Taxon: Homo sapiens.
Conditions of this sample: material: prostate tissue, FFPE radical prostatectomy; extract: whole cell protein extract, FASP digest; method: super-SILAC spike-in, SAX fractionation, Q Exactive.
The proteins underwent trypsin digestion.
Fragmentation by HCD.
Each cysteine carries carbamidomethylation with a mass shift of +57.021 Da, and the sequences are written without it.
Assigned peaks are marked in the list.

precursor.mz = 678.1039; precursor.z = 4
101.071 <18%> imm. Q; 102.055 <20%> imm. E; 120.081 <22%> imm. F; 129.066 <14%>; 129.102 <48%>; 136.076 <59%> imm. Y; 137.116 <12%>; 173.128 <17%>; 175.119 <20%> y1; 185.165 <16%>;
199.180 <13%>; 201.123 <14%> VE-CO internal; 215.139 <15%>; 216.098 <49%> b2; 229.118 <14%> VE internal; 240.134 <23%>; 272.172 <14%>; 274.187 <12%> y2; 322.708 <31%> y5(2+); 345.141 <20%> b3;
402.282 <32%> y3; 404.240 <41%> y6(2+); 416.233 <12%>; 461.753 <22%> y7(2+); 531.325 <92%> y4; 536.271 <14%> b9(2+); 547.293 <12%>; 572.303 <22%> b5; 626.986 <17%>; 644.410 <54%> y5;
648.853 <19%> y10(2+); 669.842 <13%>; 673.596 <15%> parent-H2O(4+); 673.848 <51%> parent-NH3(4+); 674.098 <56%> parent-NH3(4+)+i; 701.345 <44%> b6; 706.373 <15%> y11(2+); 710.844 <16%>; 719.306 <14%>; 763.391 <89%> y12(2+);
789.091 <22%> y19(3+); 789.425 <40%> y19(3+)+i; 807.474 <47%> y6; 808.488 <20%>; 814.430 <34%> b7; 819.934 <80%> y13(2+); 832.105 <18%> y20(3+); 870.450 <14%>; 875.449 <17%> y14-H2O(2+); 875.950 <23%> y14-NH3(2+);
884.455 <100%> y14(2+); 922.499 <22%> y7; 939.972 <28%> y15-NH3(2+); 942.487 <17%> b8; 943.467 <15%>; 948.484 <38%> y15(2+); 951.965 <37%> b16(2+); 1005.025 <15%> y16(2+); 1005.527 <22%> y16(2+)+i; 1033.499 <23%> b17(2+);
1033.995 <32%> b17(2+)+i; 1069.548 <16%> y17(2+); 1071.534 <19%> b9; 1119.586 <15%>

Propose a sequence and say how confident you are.
TNEKVELQELNDRFAN(deam)YIEKVR [very strong, 99%]